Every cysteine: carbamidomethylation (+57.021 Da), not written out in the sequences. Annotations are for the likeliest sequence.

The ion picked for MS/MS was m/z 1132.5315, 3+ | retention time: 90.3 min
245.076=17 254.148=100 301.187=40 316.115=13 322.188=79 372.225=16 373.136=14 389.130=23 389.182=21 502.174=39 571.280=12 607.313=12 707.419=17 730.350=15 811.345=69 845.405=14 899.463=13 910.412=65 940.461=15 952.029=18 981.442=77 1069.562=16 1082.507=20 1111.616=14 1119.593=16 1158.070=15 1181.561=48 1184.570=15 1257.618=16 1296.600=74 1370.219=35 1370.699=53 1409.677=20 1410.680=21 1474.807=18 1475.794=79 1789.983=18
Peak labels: [(322.188, "y2"), (811.345, "y6"), (910.412, "y7"), (981.442, "y8"), (1181.561, "y10"), (1296.600, "y11"), (1409.677, "y12"), (389.182, "b3"), (845.405, "b7"), (1184.570, "b10-H2O"), (245.076, "ED internal"), (316.115, "DAE internal"), (373.136, "DEQ internal"), (1410.680, "y12 M+1")]
Top hit: EKMDLIDLEDEQIDAEVLDSLAVNMEDFR (prob. 0.90)
Modified residues: none
Calculated mass: 3394.5796 Da
Error: -2.0 ppm
Protein: AAA ATPase AAA+ lid domain-containing protein (DPMN_084469, A0A9D4BIK2)
Location: 78-106
Organism: Dreissena polymorpha
Precursor neutral mass: 3394.573 Da

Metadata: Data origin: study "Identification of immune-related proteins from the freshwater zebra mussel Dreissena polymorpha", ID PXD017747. Origin (species): Dreissena polymorpha. Digestion enzyme: trypsin. The experiment used Q Exactive HF as its mass spectrometer.